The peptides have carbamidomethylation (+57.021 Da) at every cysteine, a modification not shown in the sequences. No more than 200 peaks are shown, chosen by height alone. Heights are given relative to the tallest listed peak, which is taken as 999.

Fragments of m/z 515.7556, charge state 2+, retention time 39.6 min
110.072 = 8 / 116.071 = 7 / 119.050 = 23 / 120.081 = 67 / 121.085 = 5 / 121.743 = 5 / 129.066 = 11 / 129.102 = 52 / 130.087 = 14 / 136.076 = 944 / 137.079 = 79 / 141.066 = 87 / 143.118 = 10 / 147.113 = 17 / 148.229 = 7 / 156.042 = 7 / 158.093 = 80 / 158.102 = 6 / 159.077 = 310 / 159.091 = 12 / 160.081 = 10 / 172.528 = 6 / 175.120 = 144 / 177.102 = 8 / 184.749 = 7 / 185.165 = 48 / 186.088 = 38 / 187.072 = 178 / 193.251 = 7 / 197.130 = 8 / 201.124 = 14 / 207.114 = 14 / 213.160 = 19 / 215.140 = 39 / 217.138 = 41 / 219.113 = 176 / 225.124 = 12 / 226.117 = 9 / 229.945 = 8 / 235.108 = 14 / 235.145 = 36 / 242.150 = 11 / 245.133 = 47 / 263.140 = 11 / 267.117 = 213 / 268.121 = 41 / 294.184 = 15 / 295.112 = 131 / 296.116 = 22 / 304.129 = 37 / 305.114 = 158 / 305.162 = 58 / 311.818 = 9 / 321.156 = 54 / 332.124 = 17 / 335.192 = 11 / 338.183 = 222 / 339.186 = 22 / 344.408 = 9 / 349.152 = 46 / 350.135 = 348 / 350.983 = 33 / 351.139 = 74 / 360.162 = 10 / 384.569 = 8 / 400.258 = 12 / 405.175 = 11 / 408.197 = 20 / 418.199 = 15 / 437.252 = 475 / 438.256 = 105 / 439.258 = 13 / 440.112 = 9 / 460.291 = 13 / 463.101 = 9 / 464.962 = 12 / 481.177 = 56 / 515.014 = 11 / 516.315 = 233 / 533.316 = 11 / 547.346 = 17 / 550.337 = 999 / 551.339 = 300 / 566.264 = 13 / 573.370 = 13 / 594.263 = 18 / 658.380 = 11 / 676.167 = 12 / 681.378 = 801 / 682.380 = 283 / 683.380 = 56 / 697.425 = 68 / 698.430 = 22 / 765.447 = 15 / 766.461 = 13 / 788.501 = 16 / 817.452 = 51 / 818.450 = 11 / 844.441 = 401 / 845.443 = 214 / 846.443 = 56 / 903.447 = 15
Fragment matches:
mz,ion
175.120,y(1)
338.183,y(2)
437.252,y(3)
550.337,y(4)
681.378,y(5)
844.441,y(6)
187.072,b(2)
350.135,b(3)
481.177,b(4)
594.263,b(5)
158.093,y(1)-NH3
321.156,y(2)-NH3
533.316,y(4)-NH3
332.124,b(3)-H2O
159.077,a(2)
566.264,a(5)
185.165,int LV-CO
207.114,int AY-CO
213.160,int LV
217.138,int ML-CO
235.108,int AY
235.145,int VY-CO
245.133,int ML
263.140,int VY
267.117,int YM-CO
295.112,int YM
408.197,int YML
136.076,immonium Y
137.079,immonium Y 13C
160.081,a(2) 13C
268.121,int YM-CO 13C
296.116,int YM 13C
339.186,y(2) 13C
351.139,b(3) 13C
438.256,y(3) 13C
439.258,y(3) 13C2
551.339,y(4) 13C
682.380,y(5) 13C
683.380,y(5) 13C2
845.443,y(6) 13C
846.443,y(6) 13C2
Best candidate: N(deam)AYMLVYR
ID confidence: firm
Also possible: none
Mods: deamidation on N1; Monoisotopic mass: 1029.4954 Da; Precursor error: +1.3 ppm; Explained intensity: 81%; Source protein: Ubiquitin carboxyl-terminal hydrolase 48 (USP48, Q86UV5); Position in protein: 412-419; Neutral mass: 1029.497 Da; Residues the ladder does not order: N1-A2

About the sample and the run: The sample under study is from Homo sapiens. Proteins were digested with trypsin. The method of fragmentation was HCD.